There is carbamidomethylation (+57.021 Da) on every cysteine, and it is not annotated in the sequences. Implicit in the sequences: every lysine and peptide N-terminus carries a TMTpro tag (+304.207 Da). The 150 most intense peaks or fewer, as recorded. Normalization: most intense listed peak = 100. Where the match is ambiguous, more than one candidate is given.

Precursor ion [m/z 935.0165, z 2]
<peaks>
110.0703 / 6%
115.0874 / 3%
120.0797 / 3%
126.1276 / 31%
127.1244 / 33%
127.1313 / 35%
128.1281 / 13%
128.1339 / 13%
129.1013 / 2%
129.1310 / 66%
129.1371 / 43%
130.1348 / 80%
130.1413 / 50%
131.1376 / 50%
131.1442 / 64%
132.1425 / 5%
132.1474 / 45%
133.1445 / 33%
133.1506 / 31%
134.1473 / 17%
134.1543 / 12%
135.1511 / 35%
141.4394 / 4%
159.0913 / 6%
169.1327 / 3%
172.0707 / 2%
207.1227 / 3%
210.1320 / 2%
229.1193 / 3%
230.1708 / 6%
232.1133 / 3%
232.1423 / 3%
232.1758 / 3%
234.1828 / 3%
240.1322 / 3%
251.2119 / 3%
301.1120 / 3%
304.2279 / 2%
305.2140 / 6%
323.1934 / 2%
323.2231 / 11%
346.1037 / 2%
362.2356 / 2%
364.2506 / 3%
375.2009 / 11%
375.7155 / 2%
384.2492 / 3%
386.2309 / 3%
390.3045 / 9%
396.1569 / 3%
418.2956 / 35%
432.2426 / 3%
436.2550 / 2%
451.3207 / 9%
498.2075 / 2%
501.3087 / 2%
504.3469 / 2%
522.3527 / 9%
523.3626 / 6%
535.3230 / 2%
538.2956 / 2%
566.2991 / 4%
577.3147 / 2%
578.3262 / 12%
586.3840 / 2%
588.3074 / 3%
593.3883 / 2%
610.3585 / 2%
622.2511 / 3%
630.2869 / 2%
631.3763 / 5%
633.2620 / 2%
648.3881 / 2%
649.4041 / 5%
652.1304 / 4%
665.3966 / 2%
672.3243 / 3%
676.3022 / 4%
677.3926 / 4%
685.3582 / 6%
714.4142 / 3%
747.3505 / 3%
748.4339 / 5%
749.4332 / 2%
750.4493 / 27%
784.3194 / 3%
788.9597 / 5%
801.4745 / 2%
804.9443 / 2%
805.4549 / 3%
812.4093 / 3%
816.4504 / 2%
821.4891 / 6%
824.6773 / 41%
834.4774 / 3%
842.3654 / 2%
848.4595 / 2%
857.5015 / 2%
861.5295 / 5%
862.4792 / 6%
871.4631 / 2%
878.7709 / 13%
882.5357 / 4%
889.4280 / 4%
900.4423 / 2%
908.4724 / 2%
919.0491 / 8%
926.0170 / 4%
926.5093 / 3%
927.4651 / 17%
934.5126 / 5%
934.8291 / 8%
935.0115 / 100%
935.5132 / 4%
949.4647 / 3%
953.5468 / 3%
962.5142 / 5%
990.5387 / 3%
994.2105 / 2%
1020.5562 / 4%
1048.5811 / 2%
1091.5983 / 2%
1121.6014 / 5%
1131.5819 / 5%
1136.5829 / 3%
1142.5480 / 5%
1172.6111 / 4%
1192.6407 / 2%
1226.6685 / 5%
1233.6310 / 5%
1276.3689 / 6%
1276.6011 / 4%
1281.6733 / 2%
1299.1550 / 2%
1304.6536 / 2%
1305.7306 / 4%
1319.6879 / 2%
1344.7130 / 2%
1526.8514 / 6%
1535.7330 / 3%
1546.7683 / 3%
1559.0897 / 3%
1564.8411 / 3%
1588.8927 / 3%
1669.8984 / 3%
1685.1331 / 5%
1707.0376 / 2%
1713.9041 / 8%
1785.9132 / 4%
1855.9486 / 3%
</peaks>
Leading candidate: LCVAGGWAGGNAK - very high
Modified residues: only the fixed ones; Elemental formula: C70[13C]14H135N19[15N]4O22S; Matched intensity: 69%; Protein match: Dihydropteridine reductase (QDPR, P09417); Position in protein: 84-96; Protein's organism: Homo sapiens
Annotation: 126.1276 [reporter] | 127.1244 [reporter] | 127.1313 [reporter] | 128.1281 [reporter] | 128.1339 [reporter] | 129.1310 [reporter] | 129.1371 [reporter] | 130.1348 [reporter] | 130.1413 [reporter] | 131.1376 [reporter] | 131.1442 [reporter] | 132.1425 [reporter] | 132.1474 [reporter] | 133.1445 [reporter] | 133.1506 [reporter] | 134.1473 [reporter] | 134.1543 [reporter] | 135.1511 [reporter] | 159.0913 [immonium W] | 305.2140 [intact tag] | 390.3045 [a1] | 418.2956 [b1] | 451.3207 [y1] | 504.3469 [y2-18] | 522.3527 [y2] | 578.3262 [b2] | 588.3074 [y10-17(2+)] | 649.4041 [a3] | 677.3926 [b3] | 748.4339 [b4] | 749.4332 [b4 13C] | 750.4493 [y5] | 805.4549 [b5] | 821.4891 [y6] | 834.4774 [a6] | 862.4792 [b6] | 926.0170 [prec-18(2+)] | 935.0115 [prec(2+)] | 935.5132 [prec(2+) 13C] | 990.5387 [y7-17] | 1121.6014 [y9] | 1192.6407 [y10] | 1233.6310 [b10]

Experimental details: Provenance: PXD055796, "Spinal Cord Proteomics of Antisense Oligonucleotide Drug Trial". The material is from Homo sapiens. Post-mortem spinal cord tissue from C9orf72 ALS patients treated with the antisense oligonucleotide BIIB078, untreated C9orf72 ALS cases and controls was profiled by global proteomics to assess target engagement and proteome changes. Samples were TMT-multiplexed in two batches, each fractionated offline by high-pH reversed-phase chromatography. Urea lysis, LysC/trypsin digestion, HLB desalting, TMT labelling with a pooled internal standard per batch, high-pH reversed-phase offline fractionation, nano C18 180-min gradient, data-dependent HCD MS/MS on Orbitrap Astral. Protein digestion was performed with trypsin. Mass spectrometer: Orbitrap Astral. Fragmentation method: HCD.